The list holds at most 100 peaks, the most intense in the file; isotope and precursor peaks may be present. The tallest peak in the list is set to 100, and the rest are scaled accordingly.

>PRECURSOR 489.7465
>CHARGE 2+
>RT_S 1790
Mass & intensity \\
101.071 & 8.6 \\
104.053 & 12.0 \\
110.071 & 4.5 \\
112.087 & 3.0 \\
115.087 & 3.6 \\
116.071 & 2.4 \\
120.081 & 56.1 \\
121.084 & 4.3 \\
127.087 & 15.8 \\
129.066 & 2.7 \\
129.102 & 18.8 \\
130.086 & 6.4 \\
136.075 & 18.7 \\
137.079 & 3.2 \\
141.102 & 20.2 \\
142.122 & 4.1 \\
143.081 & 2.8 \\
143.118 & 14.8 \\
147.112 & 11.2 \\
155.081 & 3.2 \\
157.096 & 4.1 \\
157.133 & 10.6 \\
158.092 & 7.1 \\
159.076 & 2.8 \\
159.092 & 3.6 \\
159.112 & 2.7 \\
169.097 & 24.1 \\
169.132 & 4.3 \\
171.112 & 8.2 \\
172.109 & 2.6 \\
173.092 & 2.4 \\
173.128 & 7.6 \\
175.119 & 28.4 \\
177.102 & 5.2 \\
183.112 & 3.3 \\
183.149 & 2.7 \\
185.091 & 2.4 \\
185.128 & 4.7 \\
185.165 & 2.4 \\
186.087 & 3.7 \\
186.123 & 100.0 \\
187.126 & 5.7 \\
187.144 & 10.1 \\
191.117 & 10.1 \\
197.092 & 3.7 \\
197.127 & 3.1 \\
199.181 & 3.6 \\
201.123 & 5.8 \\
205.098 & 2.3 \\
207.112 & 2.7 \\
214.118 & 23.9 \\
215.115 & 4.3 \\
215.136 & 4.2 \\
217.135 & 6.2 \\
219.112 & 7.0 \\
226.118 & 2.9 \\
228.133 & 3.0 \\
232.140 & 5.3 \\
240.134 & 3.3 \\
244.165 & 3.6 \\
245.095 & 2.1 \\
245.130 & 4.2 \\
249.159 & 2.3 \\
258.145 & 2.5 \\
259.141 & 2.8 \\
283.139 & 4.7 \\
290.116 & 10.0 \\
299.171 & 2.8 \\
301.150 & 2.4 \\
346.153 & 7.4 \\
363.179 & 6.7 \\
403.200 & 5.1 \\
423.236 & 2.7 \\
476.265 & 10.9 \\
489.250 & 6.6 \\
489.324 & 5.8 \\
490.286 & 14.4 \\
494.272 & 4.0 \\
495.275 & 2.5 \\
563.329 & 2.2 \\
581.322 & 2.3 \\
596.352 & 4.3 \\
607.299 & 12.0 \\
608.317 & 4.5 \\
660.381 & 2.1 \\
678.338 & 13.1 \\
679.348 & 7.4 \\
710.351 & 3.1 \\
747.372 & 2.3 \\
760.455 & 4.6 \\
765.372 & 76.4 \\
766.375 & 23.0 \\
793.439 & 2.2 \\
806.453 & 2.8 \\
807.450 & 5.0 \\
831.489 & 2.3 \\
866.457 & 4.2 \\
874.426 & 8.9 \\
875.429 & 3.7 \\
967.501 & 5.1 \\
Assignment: NVSAMIMGR
Confidence: 0.99
Mods: none
Formula: C39H71N13O12S2
Calculated mass: 977.4787 Da
Precursor mass error: -0.2 ppm
Intensity explained: 45%
Protein: Uncharacterized protein (PCOR1329_LOCUS22635, A0ABN9RPX0)
Stretches of unproven order: N1-V2
What each peak is: 104.05 imm(M), 112.09 imm(R-17), 158.09 y1-17, 159.08 int(SA), 175.12 y1, 186.12 a2, 187.13 a2 M+1, 197.09 b2-17, 214.12 b2, 215.12 y2-17, 217.14 int(MI-28), 232.14 y2, 240.13 int(VSA-18), 245.13 int(MI), 258.15 int(VSA), 283.14 b3-18, 290.12 int(SAM), 301.15 b3, 346.15 y3-17, 363.18 y3, 403.20 int(SAMI), 476.27 y4, 607.30 y5, 678.34 y6, 765.37 y7, 766.38 y7 M+1

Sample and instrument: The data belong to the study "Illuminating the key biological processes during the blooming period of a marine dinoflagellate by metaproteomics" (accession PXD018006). The sample analysed here came from Prorocentrum donghaiense. The sample: material: cells (field phytoplankton); setting: coastal sea, dinoflagellate bloom area; extract: tryptic peptides, high-pH reversed-phase fraction. enzyme=trypsin. The fragmentation method was HCD, and the measurements were made on Q Exactive HF.